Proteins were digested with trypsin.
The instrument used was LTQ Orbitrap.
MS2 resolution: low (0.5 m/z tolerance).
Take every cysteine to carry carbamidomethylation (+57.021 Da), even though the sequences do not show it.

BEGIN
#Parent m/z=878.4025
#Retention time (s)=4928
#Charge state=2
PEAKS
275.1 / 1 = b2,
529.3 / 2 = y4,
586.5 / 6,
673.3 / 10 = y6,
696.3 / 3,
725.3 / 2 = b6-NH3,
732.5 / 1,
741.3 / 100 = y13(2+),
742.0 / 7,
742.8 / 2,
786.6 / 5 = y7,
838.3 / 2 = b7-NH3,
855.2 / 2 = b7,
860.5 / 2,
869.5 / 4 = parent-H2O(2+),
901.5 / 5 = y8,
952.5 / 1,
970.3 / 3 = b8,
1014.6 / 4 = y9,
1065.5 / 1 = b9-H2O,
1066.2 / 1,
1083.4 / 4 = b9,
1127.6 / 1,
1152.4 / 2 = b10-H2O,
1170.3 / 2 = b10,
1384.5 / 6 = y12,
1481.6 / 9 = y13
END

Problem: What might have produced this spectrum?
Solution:
- CNPPCILDISGPCPR (0.99)

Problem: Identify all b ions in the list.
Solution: b2, b7, b8, b9 and b10.

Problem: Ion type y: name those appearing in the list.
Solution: y4, y6, y7, y8, y9, y12 and y13.

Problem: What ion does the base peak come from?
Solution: At m/z 741.3 the ion is y13(2+), which denotes the last 13 residues (PPCILDISGPCPR), charge 2+.